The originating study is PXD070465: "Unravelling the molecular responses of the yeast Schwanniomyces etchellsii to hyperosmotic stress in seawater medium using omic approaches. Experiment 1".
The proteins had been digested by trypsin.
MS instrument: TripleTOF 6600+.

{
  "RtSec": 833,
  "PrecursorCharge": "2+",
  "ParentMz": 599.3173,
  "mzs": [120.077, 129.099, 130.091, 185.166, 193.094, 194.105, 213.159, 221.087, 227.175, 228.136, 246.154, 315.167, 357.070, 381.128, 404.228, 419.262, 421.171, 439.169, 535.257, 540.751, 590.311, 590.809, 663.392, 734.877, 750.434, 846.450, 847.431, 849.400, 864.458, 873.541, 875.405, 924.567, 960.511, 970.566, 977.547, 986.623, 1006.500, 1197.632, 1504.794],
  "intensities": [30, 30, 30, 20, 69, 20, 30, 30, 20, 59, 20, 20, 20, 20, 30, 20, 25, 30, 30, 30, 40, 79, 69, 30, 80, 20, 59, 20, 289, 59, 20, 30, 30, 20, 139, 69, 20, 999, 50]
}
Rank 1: GYINSPFSGKK
Assignment confidence: probable
Other candidates: -
Modified residues: none
Elemental formula: C55H84N14O16
Theoretical neutral mass: 1196.6190 Da
Precursor mass error: +0.9 ppm
Share of listed intensity explained: 69%
Bonds covered: 4 of 10
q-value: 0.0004
Precursor neutral mass: 1196.620 Da
Stretches of unproven order: G1-Y2, N4-S5, P6-F7, S8-K11
Fragment assignments:
  193.094 a2
  315.167 internal INS
  419.262 y4
  535.257 b5
  590.311 precursor-H2O^2+
  590.809 precursor-NH3^2+
  663.392 y6
  846.450 y8-H2O
  847.431 y8-NH3
  864.458 y8
  960.511 y9-NH3
  977.547 y9
  1197.632 precursor